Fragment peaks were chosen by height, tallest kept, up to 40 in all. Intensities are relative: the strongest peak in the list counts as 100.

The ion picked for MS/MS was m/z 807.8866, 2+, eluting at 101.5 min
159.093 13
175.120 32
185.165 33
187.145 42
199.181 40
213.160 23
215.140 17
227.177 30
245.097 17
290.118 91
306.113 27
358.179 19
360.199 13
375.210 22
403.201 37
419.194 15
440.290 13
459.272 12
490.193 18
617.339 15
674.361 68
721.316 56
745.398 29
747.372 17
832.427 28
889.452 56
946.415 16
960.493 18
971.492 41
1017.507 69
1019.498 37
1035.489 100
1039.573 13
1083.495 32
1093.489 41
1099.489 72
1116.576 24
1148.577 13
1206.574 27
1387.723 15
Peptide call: TGMLLPTLDM[+15.9949]TM[+15.9949]MK
Est. probability: 20%
Also possible: TGMLLPTLDM[+15.9949]TMM[+15.9949]K [20%]; TGMLLPTLDMTM[+15.9949]M[+15.9949]K [20%]
Peak assignments, taking the likeliest candidate:
y9 1099.489
b3 290.118
b4 403.201
y9-CH4SO 1035.489
Probable co-eluting peptide: VLEDPNYDFIVVGAGSAGSAVANR [z=3] - y1 175.120, b2 213.160, y3 360.199, y6 617.339, y7 674.361, y8 745.398, y9 832.427, y10 889.452, b8 946.415, y12 1017.507, b9 1093.489, y13 1116.576, b10 1206.574

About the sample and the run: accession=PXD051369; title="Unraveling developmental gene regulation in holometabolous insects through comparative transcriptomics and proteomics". The biological source of the sample is Bombyx mori. Experimental condition: material: whole animal; time: pupa, day 3 post-pupation; stage: pupa. Enzymatic digestion was performed using trypsin. Acquired on Orbitrap Exploris 480 with HCD.